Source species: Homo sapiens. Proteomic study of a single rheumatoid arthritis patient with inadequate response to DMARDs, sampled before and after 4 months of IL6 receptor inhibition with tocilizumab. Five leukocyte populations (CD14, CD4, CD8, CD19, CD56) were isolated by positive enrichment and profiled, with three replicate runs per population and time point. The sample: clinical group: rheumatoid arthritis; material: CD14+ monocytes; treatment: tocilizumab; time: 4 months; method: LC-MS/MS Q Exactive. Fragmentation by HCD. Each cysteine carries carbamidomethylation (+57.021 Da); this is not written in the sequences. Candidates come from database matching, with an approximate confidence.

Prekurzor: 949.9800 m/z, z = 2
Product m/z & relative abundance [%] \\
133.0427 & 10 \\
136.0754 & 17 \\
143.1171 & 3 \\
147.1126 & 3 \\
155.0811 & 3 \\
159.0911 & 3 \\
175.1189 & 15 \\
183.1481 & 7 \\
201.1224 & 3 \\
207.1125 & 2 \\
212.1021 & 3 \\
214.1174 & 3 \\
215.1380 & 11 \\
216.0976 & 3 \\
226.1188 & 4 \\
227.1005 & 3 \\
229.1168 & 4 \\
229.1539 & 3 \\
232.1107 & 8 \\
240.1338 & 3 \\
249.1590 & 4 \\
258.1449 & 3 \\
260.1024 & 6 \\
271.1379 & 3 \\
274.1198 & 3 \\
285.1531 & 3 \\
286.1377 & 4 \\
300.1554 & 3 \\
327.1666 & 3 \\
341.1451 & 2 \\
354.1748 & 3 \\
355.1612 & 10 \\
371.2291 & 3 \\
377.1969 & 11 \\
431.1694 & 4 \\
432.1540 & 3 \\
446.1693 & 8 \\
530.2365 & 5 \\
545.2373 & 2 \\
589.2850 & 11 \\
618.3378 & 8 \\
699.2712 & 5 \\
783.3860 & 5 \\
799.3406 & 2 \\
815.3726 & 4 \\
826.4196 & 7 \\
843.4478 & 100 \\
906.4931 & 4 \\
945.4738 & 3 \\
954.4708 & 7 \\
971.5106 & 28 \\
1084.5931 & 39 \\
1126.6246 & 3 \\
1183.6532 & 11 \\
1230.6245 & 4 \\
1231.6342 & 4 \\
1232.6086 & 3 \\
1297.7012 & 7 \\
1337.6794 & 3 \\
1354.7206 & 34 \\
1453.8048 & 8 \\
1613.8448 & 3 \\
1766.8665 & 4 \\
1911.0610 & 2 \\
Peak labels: 133.04 = Imm-C(cam), 155.08 = int(PG), 175.12 = y1, 201.12 = int(DI-CO), 214.12 = int(NV), 226.12 = int(QP), 229.12 = int(DI), 258.14 = a3, 271.14 = int(VGN), 274.12 = int(IC), 286.14 = b3, 354.17 = int(QPGA), 377.20 = y3, 431.17 = int(CVGN), 446.17 = b4, 545.24 = b5, 618.34 = y6, 699.27 = b7-NH3, 815.37 = b8, 826.42 = y9-NH3, 843.45 = y9, 954.47 = y10-NH3, 971.51 = y10, 1084.59 = y11, 1183.65 = y12, 1297.70 = y13, 1337.68 = y14-NH3, 1354.72 = y14, 1453.80 = y15
Best hit: GDICVGNVLQPGAGAIMAR
Confidence: 99%
Formula: C79H135N25O25S2
Theoretical neutral mass: 1897.9502 Da
Explained intensity: 69%
Bond coverage: 11 of 18
Source protein: 3-ketoacyl-CoA thiolase, peroxisomal (ACAA1, P09110)
Residues: 84-102
Taxon: Homo sapiens
Measured neutral mass: 1897.945 Da
Residues whose order the peaks leave open: G1-I3, P11-A13, G14-I16, M17-A18